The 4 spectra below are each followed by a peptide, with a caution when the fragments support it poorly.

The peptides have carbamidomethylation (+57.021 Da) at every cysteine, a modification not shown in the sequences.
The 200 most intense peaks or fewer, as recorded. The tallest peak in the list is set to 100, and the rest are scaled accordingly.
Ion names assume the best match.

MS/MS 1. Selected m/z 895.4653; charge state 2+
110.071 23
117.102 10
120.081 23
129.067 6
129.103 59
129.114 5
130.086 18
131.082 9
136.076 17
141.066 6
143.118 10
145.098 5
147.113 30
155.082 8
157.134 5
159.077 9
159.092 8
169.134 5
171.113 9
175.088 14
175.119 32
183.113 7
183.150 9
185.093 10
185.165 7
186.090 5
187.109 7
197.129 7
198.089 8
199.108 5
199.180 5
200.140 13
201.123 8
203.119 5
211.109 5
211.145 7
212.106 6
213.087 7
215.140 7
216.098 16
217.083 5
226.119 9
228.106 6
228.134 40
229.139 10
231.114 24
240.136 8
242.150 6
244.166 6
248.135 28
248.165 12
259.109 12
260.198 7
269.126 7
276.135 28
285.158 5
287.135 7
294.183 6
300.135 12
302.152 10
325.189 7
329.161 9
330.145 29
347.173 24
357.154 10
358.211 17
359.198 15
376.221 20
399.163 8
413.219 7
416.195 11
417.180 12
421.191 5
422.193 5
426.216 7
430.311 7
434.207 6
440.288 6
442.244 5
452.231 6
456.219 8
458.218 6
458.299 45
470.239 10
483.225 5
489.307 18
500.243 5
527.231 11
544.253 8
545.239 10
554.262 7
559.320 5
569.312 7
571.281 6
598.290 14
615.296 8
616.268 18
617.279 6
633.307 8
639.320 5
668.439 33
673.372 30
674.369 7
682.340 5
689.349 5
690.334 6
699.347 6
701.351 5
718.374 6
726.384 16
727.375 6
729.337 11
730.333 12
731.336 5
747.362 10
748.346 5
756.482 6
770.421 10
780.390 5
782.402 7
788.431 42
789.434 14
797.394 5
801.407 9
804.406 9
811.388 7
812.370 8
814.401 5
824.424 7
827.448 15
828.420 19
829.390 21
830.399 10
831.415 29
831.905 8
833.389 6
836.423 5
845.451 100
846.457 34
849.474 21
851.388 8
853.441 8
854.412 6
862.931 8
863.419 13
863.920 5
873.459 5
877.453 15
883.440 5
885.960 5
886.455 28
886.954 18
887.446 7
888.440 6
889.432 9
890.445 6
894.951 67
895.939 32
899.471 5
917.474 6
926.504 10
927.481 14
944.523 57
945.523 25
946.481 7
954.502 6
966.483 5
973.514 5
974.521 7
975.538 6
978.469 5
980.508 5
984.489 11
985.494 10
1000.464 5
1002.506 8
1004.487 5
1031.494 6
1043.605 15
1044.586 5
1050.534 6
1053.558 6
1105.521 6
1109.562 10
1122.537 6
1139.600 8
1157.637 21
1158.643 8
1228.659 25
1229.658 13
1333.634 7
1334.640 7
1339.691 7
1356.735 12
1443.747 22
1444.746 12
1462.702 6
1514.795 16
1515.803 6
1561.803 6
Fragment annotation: y1 +K (147.113) | y2 +T (248.165) | y3 +Q (376.221) | y4 +I (489.307) | y6 +PW(ox) (788.431) | y7 +G (845.451) | y8 +V (944.523) | y9 +V (1043.605) | y10 +N (1157.637) | y11 +A (1228.659) | y12 +Q (1356.735) | y13 +S (1443.747) | y14 +A (1514.795) | b2 +QF (276.135) | b3 +A (347.173) | b4 +S (434.207) | b6 +QA (633.307) | b10 (1002.506) | y1-H2O (129.103) | y1-NH3 (130.086) | y3-H2O (358.211) | y3-NH3 (359.198) | y5-H2O (673.372) | y6-H2O (770.421) | y7-H2O (827.448) | y7-NH3 (828.420) | y8-H2O (926.504) | y10-H2O (1139.600) | y12-NH3 (1339.691) | b2-NH3 (259.109) | b3-H2O (329.161) | b3-NH3 (330.145) | b4-H2O (416.195) | b4-NH3 (417.180) | b5-H2O (544.253) | b5-NH3 (545.239) | b6-H2O (615.296) | b6-NH3 (616.268) | b7-H2O (729.337) | b8-NH3 (829.390) | b9-H2O (927.481) | b10-H2O (984.489) | a2 (248.135) | precursor-H2O^2 (886.455) | internal AS-CO (131.082) | internal AS-H2O (141.066) | internal GP (155.082) | internal AS (159.077) | internal SQ-H2O (198.089) | internal SQ (216.098) | internal IQ (242.150) | internal ASQ-H2O (269.126) | internal ANV (285.158) | internal ASQ (287.135) | internal PW(ox) (300.135) | internal GPW(ox) (357.154) | internal PW(ox)I (413.219) | internal GPW(ox)I (470.239) | imm(F) (120.081) | imm(W) (159.092) | y5-H2O 13C (674.369) | y6 13C (789.434) | b8-NH3 13C (830.399) | y7 13C (846.457) | precursor-H2O^2 13C (886.954) | y8 13C (945.523) | b10-H2O 13C (985.494) | y10 13C (1158.643) | y11 13C (1229.658) | y13 13C (1444.746) | y14 13C (1515.803)
Sequence: QFASQANVVGPW(ox)IQTK
Confidence: moderate
Alternatives: QFASQANVVGP(ox)WIQTK, very weak

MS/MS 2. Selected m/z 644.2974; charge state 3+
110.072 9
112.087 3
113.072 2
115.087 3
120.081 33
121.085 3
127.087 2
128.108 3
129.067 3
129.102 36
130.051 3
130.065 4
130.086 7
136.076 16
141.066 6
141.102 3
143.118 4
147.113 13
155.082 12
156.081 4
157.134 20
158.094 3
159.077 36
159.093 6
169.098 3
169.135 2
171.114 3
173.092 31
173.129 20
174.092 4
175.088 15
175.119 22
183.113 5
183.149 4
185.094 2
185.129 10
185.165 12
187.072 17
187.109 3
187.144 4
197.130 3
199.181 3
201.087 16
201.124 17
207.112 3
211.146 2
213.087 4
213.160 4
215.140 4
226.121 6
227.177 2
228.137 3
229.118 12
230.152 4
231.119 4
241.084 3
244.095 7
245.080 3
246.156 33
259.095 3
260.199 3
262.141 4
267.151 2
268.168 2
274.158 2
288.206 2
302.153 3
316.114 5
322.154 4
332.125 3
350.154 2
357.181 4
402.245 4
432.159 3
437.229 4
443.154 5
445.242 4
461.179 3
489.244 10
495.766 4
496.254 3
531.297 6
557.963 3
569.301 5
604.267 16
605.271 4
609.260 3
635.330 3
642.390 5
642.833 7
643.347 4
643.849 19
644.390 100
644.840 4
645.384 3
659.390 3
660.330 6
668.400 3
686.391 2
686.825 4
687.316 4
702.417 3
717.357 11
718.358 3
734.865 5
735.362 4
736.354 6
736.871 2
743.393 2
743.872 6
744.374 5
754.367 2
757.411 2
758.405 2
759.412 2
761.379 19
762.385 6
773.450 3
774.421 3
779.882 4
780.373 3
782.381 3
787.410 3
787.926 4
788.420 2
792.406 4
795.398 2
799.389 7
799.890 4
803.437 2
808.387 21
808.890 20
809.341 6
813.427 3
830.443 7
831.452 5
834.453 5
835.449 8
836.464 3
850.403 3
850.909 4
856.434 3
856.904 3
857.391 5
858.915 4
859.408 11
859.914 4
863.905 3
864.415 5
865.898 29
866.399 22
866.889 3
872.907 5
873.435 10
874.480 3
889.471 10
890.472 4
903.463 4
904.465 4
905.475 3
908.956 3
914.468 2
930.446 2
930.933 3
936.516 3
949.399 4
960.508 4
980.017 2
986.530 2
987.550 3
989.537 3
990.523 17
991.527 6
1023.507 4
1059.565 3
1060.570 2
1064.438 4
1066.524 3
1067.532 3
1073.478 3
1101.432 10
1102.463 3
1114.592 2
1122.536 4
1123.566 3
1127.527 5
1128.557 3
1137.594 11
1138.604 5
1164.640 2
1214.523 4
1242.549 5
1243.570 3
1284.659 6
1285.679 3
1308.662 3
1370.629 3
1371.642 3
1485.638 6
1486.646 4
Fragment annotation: y1 +R (175.119) | y3 +LN (402.245) | y4 +E (531.297) | y5 +E (660.330) | y6 +T (761.379) | y7 +K (889.471) | y7^2 (445.242) | y8 +T (990.523) | y8^2 (495.766) | y9 +F (1137.594) | y9^2 (569.301) | y10 +F (1284.659) | y11^2 +W(ox) (743.872) | y12^2 +E (808.387) | y13^2 +E (872.907) | b2 +DA (187.072) | b3 +E (316.114) | y1-NH3 (158.094) | y5-NH3^2 (322.154) | y11-H2O^2 (734.865) | y12-H2O^2 (799.389) | y13-H2O^2 (863.905) | a2 (159.077) | imm(R-NH3) (112.087) | imm(F) (120.081) | imm(W) (159.093) | imm(F) 13C (121.085) | y11-H2O^2 13C (735.362) | y11^2 13C (744.374) | y6 13C (762.385) | y12-H2O^2 13C (799.890) | y12^2 13C (808.890) | y7 13C (890.472) | y8 13C (991.527) | y9 13C (1138.604)
Sequence: DAEEW(ox)FFTKTEELNR
Confidence: strong
Alternatives: none found
Precursor mass error: -2.1 ppm | Explained intensity: 25% | Cleavages seen: 12 of 14 | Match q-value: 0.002 | Order not fixed by the main ion series: D1-A2, L13-N14

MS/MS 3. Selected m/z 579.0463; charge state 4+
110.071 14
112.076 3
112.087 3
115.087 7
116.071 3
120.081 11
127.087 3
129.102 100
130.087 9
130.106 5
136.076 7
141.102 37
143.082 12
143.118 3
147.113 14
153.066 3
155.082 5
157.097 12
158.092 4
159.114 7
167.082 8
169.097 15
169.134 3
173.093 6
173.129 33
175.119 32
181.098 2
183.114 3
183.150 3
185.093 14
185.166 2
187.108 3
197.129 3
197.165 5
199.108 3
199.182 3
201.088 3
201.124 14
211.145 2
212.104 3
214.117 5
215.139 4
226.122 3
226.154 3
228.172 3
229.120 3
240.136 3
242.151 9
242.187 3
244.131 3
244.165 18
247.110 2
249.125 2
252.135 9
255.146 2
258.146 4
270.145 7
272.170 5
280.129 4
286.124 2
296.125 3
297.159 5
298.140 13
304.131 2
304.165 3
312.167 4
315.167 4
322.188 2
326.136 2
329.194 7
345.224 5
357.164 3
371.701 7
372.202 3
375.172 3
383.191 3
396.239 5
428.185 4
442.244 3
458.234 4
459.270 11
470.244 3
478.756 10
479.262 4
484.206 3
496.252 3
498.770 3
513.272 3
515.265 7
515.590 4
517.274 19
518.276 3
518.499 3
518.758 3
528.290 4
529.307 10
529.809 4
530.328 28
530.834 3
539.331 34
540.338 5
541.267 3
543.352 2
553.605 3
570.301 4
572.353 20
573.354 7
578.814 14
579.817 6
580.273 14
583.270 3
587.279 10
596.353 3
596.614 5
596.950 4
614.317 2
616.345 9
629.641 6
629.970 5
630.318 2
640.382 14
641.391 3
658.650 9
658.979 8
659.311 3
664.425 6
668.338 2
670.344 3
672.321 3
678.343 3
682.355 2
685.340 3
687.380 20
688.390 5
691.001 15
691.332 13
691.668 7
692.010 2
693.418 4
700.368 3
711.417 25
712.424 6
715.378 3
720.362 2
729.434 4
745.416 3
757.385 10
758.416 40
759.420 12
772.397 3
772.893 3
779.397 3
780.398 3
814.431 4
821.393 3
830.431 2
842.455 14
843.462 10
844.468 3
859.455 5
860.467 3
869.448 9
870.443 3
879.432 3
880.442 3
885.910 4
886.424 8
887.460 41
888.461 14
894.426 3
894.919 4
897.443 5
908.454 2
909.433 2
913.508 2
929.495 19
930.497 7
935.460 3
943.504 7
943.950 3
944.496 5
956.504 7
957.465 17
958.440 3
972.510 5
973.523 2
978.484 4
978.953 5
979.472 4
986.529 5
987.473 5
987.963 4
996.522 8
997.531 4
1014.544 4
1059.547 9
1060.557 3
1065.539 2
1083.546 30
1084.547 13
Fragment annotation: y1 +R (175.119) | y2 +E (304.165) | y3^2 +G (181.098) | y4 +P (458.234) | y7^2 +AGR (371.701) | y13^2 (672.321) | y15^2 +SL (772.397) | y15^3 (515.265) | y16^3 +D (553.605) | y17^2 +E (894.426) | y17^3 (596.614) | y18^2 +V (943.950) | y18^3 (629.641) | y19^2 +S (987.473) | y19^3 (658.650) | y20^3 +P (691.001) | y20^4 (518.499) | b2 +KI (242.187) | b20^3 (670.344) | y1-NH3 (158.092) | y10-NH3 (1083.546) | y14-NH3^2 (720.362) | y16-NH3^2 (821.393) | y17-NH3^2 (885.910) | y18-NH3^2 (935.460) | y19-H2O^2 (978.484) | y19-NH3^2 (978.953) | imm(R-NH3) (112.087) | y7^2 13C (372.202) | y17^3 13C (596.950) | y18^3 13C (629.970) | y19^3 13C (658.979) | y19^3 13C2 (659.311) | y20^3 13C (691.332) | y20^3 13C2 (691.668) | y15^2 13C (772.893) | y10-NH3 13C (1084.547)
Sequence: KIPSVEDSLGEGSRDAGRPGER with an M+1 precursor
Confidence: moderate
Alternatives: none found

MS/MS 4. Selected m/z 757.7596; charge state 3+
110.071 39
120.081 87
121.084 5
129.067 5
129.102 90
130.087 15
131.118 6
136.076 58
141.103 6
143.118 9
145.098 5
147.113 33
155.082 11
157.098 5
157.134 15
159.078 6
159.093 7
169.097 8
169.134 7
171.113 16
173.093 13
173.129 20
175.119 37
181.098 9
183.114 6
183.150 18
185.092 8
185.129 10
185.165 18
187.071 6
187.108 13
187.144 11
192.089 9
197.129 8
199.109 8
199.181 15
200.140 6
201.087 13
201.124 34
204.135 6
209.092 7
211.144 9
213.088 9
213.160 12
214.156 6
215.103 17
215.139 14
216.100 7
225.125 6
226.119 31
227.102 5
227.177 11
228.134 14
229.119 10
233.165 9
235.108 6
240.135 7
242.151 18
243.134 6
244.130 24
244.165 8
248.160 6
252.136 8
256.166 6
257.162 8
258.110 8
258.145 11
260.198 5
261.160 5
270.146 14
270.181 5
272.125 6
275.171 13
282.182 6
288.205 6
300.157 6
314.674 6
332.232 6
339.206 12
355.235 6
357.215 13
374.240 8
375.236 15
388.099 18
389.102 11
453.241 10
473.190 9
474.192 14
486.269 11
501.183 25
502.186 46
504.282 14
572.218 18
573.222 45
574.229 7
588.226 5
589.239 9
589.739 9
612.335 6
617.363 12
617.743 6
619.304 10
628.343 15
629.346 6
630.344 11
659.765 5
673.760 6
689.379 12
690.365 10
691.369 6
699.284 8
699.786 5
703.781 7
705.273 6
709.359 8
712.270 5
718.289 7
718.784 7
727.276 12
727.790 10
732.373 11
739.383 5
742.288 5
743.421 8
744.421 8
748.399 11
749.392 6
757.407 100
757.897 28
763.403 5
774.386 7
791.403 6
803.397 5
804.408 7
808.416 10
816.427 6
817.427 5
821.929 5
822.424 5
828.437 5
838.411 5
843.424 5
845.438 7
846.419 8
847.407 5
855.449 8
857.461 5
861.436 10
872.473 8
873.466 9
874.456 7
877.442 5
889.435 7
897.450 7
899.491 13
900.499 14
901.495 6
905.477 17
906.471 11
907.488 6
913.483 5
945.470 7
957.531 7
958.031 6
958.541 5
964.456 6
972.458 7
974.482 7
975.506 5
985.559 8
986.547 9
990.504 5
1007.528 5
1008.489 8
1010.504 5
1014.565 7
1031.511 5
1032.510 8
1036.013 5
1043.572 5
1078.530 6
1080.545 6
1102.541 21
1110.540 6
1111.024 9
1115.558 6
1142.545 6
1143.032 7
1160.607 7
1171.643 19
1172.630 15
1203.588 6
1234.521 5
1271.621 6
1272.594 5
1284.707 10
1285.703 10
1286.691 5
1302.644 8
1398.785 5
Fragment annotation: y1 +K (147.113) | y2 +Q (275.171) | y3 +V (374.240) | y4^2 +I (244.165) | y7 +QEQ (872.473) | y8 +L (985.559) | y10 +GE (1171.643) | y11 +L (1284.707) | y17^2 (957.531) | b2 +DK (244.130) | b3 +L (357.215) | b6 +TTA (630.344) | b8 +DK (873.466) | b9 +L (986.547) | b13 (1398.785) | b15^2 +QE (828.437) | y1-H2O (129.102) | y1-NH3 (130.087) | y2-H2O (257.162) | y2-NH3 (258.145) | b2-H2O (226.119) | b2-NH3 (227.102) | b3-H2O (339.206) | b6-H2O (612.335) | b8-H2O (855.449) | y17^2 13C (958.031) | y17^2 13C2 (958.541) | y11 13C (1285.703)
Sequence: DKLTTADKLLGELQEQIVQK with an M+1 precursor
Confidence: very strong
Alternatives: none found
Explained intensity: 18% | Cleavages seen: 13 of 19 | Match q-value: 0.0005 | Order not fixed by the main ion series: D1-K2, T4-A6, D7-K8, G11-E12, Q14-E15

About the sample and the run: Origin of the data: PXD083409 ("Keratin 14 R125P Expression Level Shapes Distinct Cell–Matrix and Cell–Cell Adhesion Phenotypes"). Organism of origin: Homo sapiens. Sample details: material: integrin adhesion complexes from keratinocytes; time: 72 h culture; extract: DTBP-crosslinked integrin adhesion complex isolation, in-gel trypsin digestion. Digestion of the proteins employed trypsin. The spectra were recorded on Q Exactive HF.